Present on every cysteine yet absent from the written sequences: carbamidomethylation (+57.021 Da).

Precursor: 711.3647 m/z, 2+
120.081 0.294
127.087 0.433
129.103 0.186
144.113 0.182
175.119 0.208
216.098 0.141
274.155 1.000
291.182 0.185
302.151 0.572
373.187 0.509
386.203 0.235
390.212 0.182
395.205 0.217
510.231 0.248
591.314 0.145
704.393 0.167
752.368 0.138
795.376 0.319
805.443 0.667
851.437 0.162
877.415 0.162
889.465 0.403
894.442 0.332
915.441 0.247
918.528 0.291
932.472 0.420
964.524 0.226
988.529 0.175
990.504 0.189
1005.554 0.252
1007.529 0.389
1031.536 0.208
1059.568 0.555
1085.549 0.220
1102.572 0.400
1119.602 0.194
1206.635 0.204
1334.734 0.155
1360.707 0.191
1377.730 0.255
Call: SGASNSLTLESSLR
P(correct): 99%
PTMs: none
Monoisotopic mass: 1420.7158 Da
Share of listed intensity explained: 24%
Bonds covered: 8 of 13
From protein: 5'/3'-nucleotidase SurE (surE, A0ABD0BTS1)
Neutral mass: 1420.715 Da
Order not shown by the fragments: S1-A3, E10-L13
Fragment matches: 175.119 y(1); 216.098 b(3); 591.314 y(5); 704.393 y(6); 805.443 y(7); 918.528 y(8); 988.529 y(9)-NH3; 1005.554 y(9); 1102.572 y(10)-NH3; 1119.602 y(10); 1206.635 y(11)

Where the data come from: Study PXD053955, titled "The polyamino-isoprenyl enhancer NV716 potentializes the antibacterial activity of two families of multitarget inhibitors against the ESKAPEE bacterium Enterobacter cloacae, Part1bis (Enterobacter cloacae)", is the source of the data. Organism(s): Enterobacter cloacae. Sample details: strain: ATCC 23355; material: cell lysate; extract: streptavidin enrichment of click-labelled proteins. The protease used was trypsin. The instrument in this experiment was Q Exactive Plus. Fragment m/z values are singly charged equivalents where a charge could be assigned, and as recorded otherwise.